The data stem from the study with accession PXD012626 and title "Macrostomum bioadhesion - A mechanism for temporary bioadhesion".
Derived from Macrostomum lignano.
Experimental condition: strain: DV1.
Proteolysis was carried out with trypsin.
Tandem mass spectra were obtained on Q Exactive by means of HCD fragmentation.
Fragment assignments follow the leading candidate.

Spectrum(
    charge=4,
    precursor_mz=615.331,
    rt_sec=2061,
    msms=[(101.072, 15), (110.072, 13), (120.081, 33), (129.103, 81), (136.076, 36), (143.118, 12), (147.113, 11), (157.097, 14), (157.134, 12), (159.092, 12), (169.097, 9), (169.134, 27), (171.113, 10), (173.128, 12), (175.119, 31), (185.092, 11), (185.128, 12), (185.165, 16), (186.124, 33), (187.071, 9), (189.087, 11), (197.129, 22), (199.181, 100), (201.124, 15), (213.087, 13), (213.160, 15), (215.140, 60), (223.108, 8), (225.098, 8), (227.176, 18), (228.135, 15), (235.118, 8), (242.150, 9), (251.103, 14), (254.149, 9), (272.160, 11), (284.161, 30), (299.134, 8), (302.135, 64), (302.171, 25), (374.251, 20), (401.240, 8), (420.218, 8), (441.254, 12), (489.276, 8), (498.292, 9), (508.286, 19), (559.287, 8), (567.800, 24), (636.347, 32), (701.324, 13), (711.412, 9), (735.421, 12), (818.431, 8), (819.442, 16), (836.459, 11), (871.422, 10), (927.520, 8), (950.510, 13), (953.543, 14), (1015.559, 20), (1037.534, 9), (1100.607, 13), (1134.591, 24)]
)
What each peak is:
ion	m/z
Imm-Q	101.072
Imm-F	120.081
y1	175.119
a2	199.181
b2	227.176
int(NPS)	299.134
y3	374.251
y4	489.276
y10-NH3²⁺	559.287
y10²⁺	567.800
y5	636.347
y6	735.421
y7-NH3	819.442
y7	836.459
y8	950.510
y9	1037.534
y10	1134.591
Leading candidate: LIGDSAKNQVALNPSNTVFDAKR
How sure: 0.90
PTMs: none | Chemical formula: C106H176N32O35 | Calculated monoisotopic mass: 2457.2976 Da | Bond coverage: 10 of 22 | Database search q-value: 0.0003 | Precursor neutral mass: 2457.295 Da | Order taken from the database: G3-N13, A21-K22